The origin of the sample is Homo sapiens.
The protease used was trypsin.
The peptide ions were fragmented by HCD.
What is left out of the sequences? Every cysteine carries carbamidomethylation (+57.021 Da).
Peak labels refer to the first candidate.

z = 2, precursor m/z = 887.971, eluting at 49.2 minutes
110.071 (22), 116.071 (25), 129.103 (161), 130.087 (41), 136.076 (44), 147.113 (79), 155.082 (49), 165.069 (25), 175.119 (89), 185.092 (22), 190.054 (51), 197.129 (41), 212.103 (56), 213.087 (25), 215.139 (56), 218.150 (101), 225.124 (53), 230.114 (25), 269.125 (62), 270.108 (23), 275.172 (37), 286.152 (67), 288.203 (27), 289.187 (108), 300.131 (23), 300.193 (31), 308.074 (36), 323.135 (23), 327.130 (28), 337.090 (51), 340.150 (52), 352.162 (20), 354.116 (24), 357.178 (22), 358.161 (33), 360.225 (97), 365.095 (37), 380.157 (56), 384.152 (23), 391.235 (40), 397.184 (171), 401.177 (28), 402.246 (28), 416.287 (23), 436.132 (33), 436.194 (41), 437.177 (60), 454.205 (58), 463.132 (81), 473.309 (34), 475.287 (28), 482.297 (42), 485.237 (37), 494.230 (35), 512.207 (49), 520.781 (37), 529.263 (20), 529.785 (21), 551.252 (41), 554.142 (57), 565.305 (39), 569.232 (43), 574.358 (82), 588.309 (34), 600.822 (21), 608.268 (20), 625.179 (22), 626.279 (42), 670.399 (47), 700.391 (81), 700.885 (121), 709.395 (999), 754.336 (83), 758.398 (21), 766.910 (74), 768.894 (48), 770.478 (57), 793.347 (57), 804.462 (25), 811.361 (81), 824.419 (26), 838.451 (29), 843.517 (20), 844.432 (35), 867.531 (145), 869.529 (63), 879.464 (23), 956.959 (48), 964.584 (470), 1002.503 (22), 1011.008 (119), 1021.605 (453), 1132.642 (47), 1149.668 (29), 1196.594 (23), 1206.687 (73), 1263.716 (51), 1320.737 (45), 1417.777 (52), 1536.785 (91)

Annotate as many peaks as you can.
709.395  y16++
964.584  y10+
1021.605  y11+
397.184  internal-PGGGQ
129.103  y1-H2O+
867.531  y9+
700.885  y16-NH3++
289.187  y3+
218.150  y2+
360.225  y4+
754.336  b8+
574.358  y6+
700.391  y16-H2O++
811.361  b9+
147.113  y1+
766.910  y17++
1206.687  y13+
269.125  internal-PGGG
454.205  internal-PGGGQG
770.478  y8+
793.347  b9-H2O+
215.139  a2+
212.103  internal-PGG
225.124  b2-H2O+
340.150  b3-H2O+
1417.777  y16+
1263.716  y14+
155.082  internal-PG
1132.642  y12-NH3+
1320.737  y15+
482.297  internal-PVTLA
626.279  b7+
551.252  b6-H2O+
197.129  internal-PV
130.087  y1-NH3+
391.235  internal-PPPV
494.230  b5-H2O+
473.309  y5+
358.161  b3+
1149.668  y12+
327.130  internal-DPGG
213.087  internal-DP
300.131  internal-GGGQ
270.108  internal-DPG
879.464  p-NH3++
185.092  internal-DP-CO
758.398  y17-NH3++
608.268  b7-H2O+

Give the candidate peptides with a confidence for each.
Q(deam)LDPGGGQGPPPVTLAAAK
Certainty: secure

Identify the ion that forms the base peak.
mz=709.395; ion=y16++; description=the last 16 residues (PGGGQGPPPVTLAAAK), charge 2+

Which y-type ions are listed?
y1, y2, y3, y4, y5, y6, y8, y9, y10, y11, y12, y13, y14, y15, y16 and y17.

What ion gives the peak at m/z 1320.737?
The m/z 1320.737 peak is y15+, meaning the last 15 residues (GGGQGPPPVTLAAAK), charge 1+.